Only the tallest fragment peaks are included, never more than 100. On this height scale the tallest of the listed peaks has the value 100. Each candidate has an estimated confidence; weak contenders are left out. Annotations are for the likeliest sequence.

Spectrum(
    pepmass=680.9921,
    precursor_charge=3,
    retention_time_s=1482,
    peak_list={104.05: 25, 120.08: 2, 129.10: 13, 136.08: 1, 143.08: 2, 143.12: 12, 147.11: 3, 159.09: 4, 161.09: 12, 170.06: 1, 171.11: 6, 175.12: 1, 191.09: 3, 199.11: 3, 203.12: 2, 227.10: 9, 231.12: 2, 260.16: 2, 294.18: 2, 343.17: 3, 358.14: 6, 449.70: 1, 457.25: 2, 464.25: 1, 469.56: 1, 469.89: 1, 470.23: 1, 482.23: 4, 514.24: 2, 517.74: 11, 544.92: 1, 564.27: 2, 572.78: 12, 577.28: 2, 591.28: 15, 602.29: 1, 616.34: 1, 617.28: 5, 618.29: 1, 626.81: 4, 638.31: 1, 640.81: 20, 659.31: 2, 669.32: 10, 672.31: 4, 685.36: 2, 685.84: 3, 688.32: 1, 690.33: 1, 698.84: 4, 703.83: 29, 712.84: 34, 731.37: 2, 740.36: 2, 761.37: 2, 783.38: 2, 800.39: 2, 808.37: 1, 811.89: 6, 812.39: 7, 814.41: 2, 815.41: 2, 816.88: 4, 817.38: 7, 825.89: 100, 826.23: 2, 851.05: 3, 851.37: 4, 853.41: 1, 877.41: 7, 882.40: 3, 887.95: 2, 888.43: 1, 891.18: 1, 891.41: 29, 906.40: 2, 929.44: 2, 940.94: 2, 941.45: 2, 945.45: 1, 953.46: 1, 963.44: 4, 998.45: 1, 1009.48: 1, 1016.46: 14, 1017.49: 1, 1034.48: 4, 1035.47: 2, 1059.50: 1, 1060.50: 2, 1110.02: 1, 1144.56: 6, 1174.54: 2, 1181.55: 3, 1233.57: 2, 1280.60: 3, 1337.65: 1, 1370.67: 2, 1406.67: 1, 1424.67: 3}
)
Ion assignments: 104.05 is immonium M, 120.08 is immonium F, 143.08 is y2-H2O, 143.12 is internal VA-CO, 161.09 is y2, 171.11 is internal VA, 199.11 is internal PE-CO, 203.12 is internal MV-CO, 227.10 is internal PE, 231.12 is internal MV, 260.16 is y3, 343.17 is b3, 358.14 is internal PEM, 482.23 is b9++, 514.24 is b5, 517.74 is b10++, 591.28 is b11++, 640.81 is b12++, 669.32 is b13++, 703.83 is b14-H2O++, 712.84 is b14++, 761.37 is b15++, 808.37 is b8-H2O, 812.39 is y16-H2O++, 816.88 is b16-H2O++, 817.38 is b16-H2O++ 13C, 825.89 is b16++, 882.40 is b17-H2O++, 891.41 is b17++, 940.94 is b18++, 941.45 is b18++ 13C, 963.44 is b9, 1016.46 is b10-H2O, 1034.48 is b10, 1060.50 is y11-H2O, 1181.55 is b11, 1280.60 is b12, 1406.67 is b14-H2O, 1424.67 is b14
Proposed peptide: RADGNPNTHAFVGSPEMVAA
Assignment confidence: high
Formula: C86H133N27O29S
Intensity explained: 72%
Cleavages seen: 12 of 19
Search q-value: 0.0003
Taxon: Cellulophaga lytica
Neutral mass: 2039.954 Da
Termini: one end was not made by the enzyme
Order not shown by the fragments: R1-D3, G4-N5, P6-H9

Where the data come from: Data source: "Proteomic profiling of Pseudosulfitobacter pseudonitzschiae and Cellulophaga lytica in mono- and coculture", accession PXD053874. The study's record names Cellulophaga lytica and Pseudosulfitobacter pseudonitzschiae. Conditions of this sample: material: cells from agar colonies; medium: RMAR agar (1.2% agar). enzyme=trypsin. The measurements used Orbitrap Exploris 480 as the mass spectrometer and HCD for fragmentation.